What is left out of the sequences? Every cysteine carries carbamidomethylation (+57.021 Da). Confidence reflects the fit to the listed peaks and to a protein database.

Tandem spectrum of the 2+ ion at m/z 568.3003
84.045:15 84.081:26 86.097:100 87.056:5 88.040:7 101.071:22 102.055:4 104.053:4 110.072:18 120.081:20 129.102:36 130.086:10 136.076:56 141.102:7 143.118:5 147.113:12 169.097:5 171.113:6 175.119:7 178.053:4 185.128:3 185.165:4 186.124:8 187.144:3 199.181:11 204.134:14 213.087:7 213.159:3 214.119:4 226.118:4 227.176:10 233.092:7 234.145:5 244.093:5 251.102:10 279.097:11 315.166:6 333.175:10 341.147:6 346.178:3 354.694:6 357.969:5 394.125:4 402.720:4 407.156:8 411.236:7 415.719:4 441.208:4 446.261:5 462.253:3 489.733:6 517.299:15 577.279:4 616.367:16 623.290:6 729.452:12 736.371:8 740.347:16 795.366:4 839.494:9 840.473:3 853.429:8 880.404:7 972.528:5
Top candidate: YDQLVAIEGK
Confidence in the match: high, 90%
Mods: none | Formula: C51H82N12O17 | Calculated mass: 1134.5921 Da | Precursor error: -5.3 ppm | Explained intensity: 66% | Bonds covered: 9 of 9 | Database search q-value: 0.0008 | Protein match: BRO1 domain-containing protein (NEMVEDRAFT_v1g181204, A7RRP2) | Position in protein: 70-79
Peak annotations:
| m/z | ion |
|---|---|
| 84.045 | immonium E-H2O |
| 84.081 | immonium K-NH3 |
| 86.097 | immonium L/I |
| 88.040 | immonium D |
| 101.071 | immonium Q |
| 102.055 | immonium E |
| 129.102 | y(1)-H2O+ |
| 130.086 | y(1)-NH3+ |
| 136.076 | immonium Y |
| 143.118 | internal VA-CO |
| 147.113 | y(1)+ |
| 171.113 | internal VA |
| 185.128 | internal AI |
| 185.165 | internal LV-CO |
| 186.124 | y(2)-H2O+ |
| 204.134 | y(2)+ |
| 213.159 | internal LV |
| 244.093 | internal DQ |
| 251.102 | a(2)+ |
| 279.097 | b(2)+ |
| 315.166 | y(3)-H2O+ |
| 333.175 | y(3)+ |
| 407.156 | b(3)+ |
| 446.261 | y(4)+ |
| 517.299 | y(5)+ |
| 616.367 | y(6)+ |
| 729.452 | y(7)+ |
| 839.494 | y(8)-H2O+ |
| 972.528 | y(9)+ |

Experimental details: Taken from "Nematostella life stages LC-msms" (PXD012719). The specimen is from Nematostella vectensis. Proteolysis was carried out with trypsin. The mass spectrometer used for acquisition was Q Exactive. Where isotope peaks gave a fragment's charge, it was converted to its singly charged m/z.